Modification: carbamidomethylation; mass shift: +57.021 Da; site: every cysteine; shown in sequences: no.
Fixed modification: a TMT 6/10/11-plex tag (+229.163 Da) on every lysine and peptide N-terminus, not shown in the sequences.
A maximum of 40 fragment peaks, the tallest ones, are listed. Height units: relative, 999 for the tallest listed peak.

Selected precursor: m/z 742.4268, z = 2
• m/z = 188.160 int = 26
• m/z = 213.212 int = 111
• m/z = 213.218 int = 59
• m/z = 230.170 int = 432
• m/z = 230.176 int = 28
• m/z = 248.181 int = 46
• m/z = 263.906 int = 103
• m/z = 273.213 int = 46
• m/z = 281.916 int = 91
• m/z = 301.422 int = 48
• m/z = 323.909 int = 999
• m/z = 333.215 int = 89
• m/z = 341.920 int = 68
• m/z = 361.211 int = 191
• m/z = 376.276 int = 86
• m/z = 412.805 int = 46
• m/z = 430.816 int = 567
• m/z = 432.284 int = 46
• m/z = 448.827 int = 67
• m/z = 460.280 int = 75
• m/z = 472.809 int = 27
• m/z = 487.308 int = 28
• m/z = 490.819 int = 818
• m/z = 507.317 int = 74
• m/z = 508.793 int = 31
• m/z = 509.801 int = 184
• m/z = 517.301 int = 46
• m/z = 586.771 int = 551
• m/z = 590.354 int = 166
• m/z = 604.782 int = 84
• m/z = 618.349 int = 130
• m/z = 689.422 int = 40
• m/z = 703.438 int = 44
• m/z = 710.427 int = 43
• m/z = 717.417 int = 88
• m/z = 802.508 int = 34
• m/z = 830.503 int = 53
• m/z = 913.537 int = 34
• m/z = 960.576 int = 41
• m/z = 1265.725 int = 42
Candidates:
1. MVGTVIM[+15.9949]MK: very strong
Chemical formula: C59[13C]8H120N12[15N]2O16S3
Species: Mus musculus
Peak identities:
• m/z = 188.160 int = 26 id = n/a
• m/z = 213.212 int = 111 id = n/a
• m/z = 213.218 int = 59 id = n/a
• m/z = 230.170 int = 432 id = cleaved tag
• m/z = 230.176 int = 28 id = n/a
• m/z = 248.181 int = 46 id = n/a
• m/z = 263.906 int = 103 id = n/a
• m/z = 273.213 int = 46 id = n/a
• m/z = 281.916 int = 91 id = n/a
• m/z = 301.422 int = 48 id = n/a
• m/z = 323.909 int = 999 id = n/a
• m/z = 333.215 int = 89 id = a1
• m/z = 341.920 int = 68 id = n/a
• m/z = 361.211 int = 191 id = b1
• m/z = 376.276 int = 86 id = y1
• m/z = 412.805 int = 46 id = n/a
• m/z = 430.816 int = 567 id = n/a
• m/z = 432.284 int = 46 id = a2
• m/z = 448.827 int = 67 id = n/a
• m/z = 460.280 int = 75 id = b2
• m/z = 472.809 int = 27 id = n/a
• m/z = 487.308 int = 28 id = n/a
• m/z = 490.819 int = 818 id = n/a
• m/z = 507.317 int = 74 id = y2
• m/z = 508.793 int = 31 id = n/a
• m/z = 509.801 int = 184 id = n/a
• m/z = 517.301 int = 46 id = b3
• m/z = 586.771 int = 551 id = n/a
• m/z = 590.354 int = 166 id = a4
• m/z = 604.782 int = 84 id = n/a
• m/z = 618.349 int = 130 id = b4
• m/z = 689.422 int = 40 id = a5
• m/z = 703.438 int = 44 id = y4-CH4SO
• m/z = 710.427 int = 43 id = parent-CH4SO++
• m/z = 717.417 int = 88 id = b5
• m/z = 802.508 int = 34 id = a6
• m/z = 830.503 int = 53 id = b6
• m/z = 913.537 int = 34 id = b7-CH4SO
• m/z = 960.576 int = 41 id = y7-CH4SO
• m/z = 1265.725 int = 42 id = n/a

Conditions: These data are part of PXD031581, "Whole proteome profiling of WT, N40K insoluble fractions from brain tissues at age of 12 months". Organism: Mus musculus. The protease used was trypsin. Recorded with HCD fragmentation (instrument: Q Exactive HF).